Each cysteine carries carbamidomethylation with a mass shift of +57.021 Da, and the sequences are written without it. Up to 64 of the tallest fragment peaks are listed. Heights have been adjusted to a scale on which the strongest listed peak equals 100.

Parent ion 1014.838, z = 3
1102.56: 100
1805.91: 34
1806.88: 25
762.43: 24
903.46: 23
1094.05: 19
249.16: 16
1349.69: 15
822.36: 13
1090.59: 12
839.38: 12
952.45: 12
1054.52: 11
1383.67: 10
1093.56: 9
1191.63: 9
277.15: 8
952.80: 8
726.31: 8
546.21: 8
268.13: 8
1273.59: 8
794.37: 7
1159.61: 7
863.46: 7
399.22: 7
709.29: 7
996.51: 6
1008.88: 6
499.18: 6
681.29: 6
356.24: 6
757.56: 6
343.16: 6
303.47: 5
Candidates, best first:
#1 LYGYDNIPSTLPETEGTTGGLTPYQAKR (fairly high, 90%)
Modifications: none | Chemical formula: C135H208N34O46 | Calculated mass: 3041.4982 Da | Intensity explained: 71% | Species: Bacillus atrophaeus | Observed mass: 3041.492 Da | Order taken from the database: L1-Y2, G3-N6, P8-L11, P12-E15, G16-T17, G19-L21, P23-R28
Marked peaks:
a2+ 249.16
b2+ 277.15
internal DNI 343.16
internal IPST 399.22
b6-NH3+ 709.29
b6+ 726.31
y6+ 762.43
b7-NH3+ 822.36
b7+ 839.38
y7+ 863.46
y17++ 903.46
y10+ 1090.59
y21-H2O++ 1093.56
y21-NH3++ 1094.05
y21++ 1102.56
y11+ 1191.63
y13+ 1349.69
y26++ 1383.67
y17+ 1805.91

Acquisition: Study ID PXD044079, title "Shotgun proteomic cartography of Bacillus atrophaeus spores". The origin of the sample is Bacillus atrophaeus ATCC 9372. The sample: strain: ATCC 9372; material: spores; extract: SDS-PAGE single band, trypsin digest. enzyme=trypsin. Data were collected on Q Exactive HF.